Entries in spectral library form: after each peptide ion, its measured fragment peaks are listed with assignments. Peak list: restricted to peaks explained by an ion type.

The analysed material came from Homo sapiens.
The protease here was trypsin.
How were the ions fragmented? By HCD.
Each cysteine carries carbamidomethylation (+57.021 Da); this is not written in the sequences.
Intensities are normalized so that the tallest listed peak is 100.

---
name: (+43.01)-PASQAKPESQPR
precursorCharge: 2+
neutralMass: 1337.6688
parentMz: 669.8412
mass: [141.0660,175.1193,184.1085,200.1396,212.1032,216.0979,255.1455,272.1720,281.1245,287.1351,299.1353,409.1836,427.1947,487.2622,498.2311,564.2936,599.8132,713.3580,841.4525,912.4904,1040.5474,1127.5815,1198.6215]
I: [13,7,4,9,24,7,6,7,8,7,11,7,4,11,6,13,5,100,30,36,10,11,4]
annotation: ["b1","y1","a2","AK internal","b2","SQ internal","y2-NH3","y2","b3-H2O","ASQ internal","b3","b4-H2O","b4","y4","b5","y10^2+","y11^2+","y6","y7","y8","y9","y10","y11"]
Est. probability: 99%

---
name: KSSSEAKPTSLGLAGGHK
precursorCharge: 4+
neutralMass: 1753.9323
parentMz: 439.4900
mass: [110.0717,129.1025,130.0867,143.1180,147.1129,171.1128,173.1287,195.0883,199.1078,201.1234,216.1351,235.1297,252.1099,266.1612,284.1716,320.1822,323.1458,341.1895,380.2030,398.2147,469.2523,493.2529,502.2583,519.2916,578.3035,578.8018,582.3333,587.3101,590.2764,639.3595,718.3710]
I: [29,65,9,15,13,18,6,4,13,18,9,27,11,6,12,8,16,6,8,66,100,17,34,10,13,15,9,32,19,31,9]
annotation: ["imm(H)","y1-H2O","y1-NH3","LG-CO internal","y1","LG internal","SL-CO internal","GH internal","b2-NH3","SL internal","b2","y5^2+","GGH internal","y2-H2O","y2","y7^2+","AGGH internal","y3","y4-H2O","y4","y5","b10-H2O^2+","b10^2+","y11^2+","b12-H2O^2+","b12-NH3^2+","y6","b12^2+","b6","y7","b7"]
Est. probability: 99%